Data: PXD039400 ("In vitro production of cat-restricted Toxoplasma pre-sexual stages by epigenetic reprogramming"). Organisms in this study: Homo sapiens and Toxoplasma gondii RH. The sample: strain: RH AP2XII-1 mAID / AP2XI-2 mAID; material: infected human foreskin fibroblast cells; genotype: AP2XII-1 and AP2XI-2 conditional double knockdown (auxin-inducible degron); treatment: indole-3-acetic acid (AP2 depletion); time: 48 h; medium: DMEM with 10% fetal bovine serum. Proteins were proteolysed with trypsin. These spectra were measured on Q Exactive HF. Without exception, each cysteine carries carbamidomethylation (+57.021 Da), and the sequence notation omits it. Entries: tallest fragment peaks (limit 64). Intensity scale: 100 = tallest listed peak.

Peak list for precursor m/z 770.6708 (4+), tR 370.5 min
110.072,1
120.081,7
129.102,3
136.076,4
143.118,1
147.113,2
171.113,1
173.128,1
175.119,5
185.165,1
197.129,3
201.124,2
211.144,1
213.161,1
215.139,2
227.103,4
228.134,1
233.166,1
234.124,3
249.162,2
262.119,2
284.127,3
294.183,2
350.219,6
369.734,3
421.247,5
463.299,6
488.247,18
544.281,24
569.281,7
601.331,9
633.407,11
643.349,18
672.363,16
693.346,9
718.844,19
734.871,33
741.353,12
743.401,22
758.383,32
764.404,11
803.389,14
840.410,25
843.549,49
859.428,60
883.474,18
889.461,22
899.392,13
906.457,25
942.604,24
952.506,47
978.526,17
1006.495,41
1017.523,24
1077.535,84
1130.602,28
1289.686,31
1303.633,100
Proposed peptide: VIHILGPLVAETLVSSFPEAFTDVSQGPR (prob. 99%)
Monoisotopic mass: 3078.6390 Da; Error: +4.9 ppm; Bonds covered: 14 of 28; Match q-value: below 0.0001; Protein: Putative transmembrane protein (BN1205_096980, B6K8Y3); Location: 399-427; Protein's organism: Toxoplasma gondii
Annotation:
175.119,y1+
544.281,y5+
643.349,y6+
758.383,y7+
859.428,y8+
1006.495,y9+
1077.535,y10+
1303.633,y12+
213.161,b2+
350.219,b3+
463.299,b4+
633.407,b6+
843.549,b8+
942.604,b9+
741.353,y7-NH3+
185.165,a2+
143.118,int. LG-CO
171.113,int. LG
197.129,int. TL-H2O
211.144,int. PL
215.139,int. TL
227.103,int. PE
110.072,imm. H
120.081,imm. F